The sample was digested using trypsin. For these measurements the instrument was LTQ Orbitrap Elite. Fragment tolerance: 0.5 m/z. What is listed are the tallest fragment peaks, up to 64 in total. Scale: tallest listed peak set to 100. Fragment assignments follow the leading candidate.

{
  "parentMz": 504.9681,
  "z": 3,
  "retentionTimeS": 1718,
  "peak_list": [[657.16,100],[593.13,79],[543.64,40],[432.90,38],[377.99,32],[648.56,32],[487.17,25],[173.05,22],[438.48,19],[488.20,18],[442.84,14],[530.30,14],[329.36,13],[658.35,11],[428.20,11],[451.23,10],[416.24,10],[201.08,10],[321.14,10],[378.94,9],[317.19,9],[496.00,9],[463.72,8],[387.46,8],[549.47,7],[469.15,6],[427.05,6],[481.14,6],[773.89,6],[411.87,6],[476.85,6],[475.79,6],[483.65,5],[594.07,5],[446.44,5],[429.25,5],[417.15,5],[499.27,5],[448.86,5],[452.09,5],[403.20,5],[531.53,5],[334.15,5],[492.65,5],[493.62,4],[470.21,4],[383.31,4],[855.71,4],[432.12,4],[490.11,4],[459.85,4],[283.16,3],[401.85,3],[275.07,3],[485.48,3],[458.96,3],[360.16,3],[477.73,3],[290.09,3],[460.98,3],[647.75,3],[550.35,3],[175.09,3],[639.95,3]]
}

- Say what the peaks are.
  657.16 -> y12++; 593.13 -> y11++; 543.64 -> y10++; 173.05 -> a2; 438.48 -> y12+++; 530.30 -> y5; 658.35 -> y6; 428.20 -> b4 or b8++; 451.23 -> y8++; 416.24 -> y4; 201.08 -> b2; 317.19 -> y3; 549.47 -> b10++; 175.09 -> y1

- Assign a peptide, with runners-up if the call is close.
  1. SLQVALKDKNVAAR, almost certain

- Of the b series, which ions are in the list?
  b2 and b10.

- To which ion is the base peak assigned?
  Assignment for m/z 657.16: y12++, i.e. the last 12 residues (QVALKDKNVAAR), charge 2+.

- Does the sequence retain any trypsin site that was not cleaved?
  Yes: after K7 and K9 (2 in all).

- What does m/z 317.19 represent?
  The m/z 317.19 peak is y3, meaning the last 3 residues (AAR), charge 1+.